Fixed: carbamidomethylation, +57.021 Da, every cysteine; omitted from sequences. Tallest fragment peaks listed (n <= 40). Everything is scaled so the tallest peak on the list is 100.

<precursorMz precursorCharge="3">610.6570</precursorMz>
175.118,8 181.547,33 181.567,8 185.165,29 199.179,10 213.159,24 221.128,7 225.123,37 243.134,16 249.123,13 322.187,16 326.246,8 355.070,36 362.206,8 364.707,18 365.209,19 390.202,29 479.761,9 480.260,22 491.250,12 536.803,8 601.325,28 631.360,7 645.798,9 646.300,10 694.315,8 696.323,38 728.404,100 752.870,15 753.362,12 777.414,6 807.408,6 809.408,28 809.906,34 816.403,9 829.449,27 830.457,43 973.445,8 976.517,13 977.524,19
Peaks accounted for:
175.118 → y1
322.187 → y2
973.445 → y8
645.798 → y11²⁺
696.323 → y12²⁺
752.870 → y13²⁺
809.408 → y14²⁺
213.159 → b2
326.246 → b3
185.165 → a2
646.300 → y11²⁺ iso1
809.906 → y14²⁺ iso1
Proposed peptides:
- IVLLTGLM[Oxidation]GINDHDFR (confidence 90%)
Elemental formula: C81H132N22O24S; Precursor error: -0.8 ppm; Explained intensity: 29%; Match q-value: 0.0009; Precursor neutral mass: 1828.949 Da; Residues the ladder does not order: I1-V2, G6-M8, G9-D14

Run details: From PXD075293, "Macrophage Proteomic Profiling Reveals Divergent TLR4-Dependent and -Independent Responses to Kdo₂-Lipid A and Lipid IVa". This sample is of Mus musculus origin. Sample conditions: strain: immortalized bone-marrow-derived macrophages (iBMDM); material: cells; genotype: wild type; treatment: Pam3CSK4 priming then transfected Kdo2-lipid A (double stimulation); time: 6 h priming then 24 h transfection. Enzyme used for proteolysis: trypsin. The peptide ions were fragmented by HCD; the mass spectrometer was LTQ Orbitrap Elite.